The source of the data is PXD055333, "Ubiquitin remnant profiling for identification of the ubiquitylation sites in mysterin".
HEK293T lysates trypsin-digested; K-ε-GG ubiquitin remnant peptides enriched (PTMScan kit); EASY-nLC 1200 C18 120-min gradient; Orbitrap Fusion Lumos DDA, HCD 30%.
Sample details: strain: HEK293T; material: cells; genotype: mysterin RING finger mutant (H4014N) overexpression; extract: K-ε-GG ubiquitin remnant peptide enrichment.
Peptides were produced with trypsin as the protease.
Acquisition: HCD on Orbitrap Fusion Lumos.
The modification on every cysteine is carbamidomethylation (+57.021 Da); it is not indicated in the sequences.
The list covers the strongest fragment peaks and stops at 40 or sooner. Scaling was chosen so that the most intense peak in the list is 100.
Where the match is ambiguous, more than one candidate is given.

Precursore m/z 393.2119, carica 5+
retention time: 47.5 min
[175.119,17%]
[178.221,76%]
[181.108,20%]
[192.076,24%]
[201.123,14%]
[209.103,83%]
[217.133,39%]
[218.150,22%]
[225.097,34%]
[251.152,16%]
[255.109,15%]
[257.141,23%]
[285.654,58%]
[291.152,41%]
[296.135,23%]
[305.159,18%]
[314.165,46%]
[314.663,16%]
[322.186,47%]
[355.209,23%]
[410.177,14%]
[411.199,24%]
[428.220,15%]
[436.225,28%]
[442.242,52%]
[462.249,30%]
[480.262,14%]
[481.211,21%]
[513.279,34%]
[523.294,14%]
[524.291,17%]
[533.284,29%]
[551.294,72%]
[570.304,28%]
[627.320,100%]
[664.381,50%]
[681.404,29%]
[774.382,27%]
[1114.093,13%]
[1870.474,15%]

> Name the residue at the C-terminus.
The residue is lysine (K).

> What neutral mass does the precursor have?
First m/z − 1.00728, then × 5: 1961.023 Da.

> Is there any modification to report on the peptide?
Yes: a diglycine remnant of ubiquitin on K8.

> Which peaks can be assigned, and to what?
181.108 [a2] | 201.123 [y2-NH3] | 209.103 [b2] | 218.150 [y2] | 225.097 [int. SH] | 251.152 [int. HL] | 257.141 [y5++] | 285.654 [y6++] | 291.152 [y9+++] | 296.135 [int. ASH] | 305.159 [y7-H2O++] | 314.165 [y7++] | 322.186 [b3] | 355.209 [y3] | 436.225 [y9++] | 442.242 [y4] | 462.249 [b5-H2O] | 480.262 [b5] | 513.279 [y5] | 533.284 [b6-H2O] | 551.294 [b6] | 570.304 [y6] | 627.320 [y7] | 664.381 [b7] | 774.382 [y8]

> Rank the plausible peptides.
#1 AHLGTALK[+114.0429]ANPFGGASHAK | 0.99

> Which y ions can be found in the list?
y2, y3, y4, y5, y6, y7, y8 and y9.

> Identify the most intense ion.
m/z 627.320 represents y7, namely the last 7 residues (GGASHAK), charge 1+.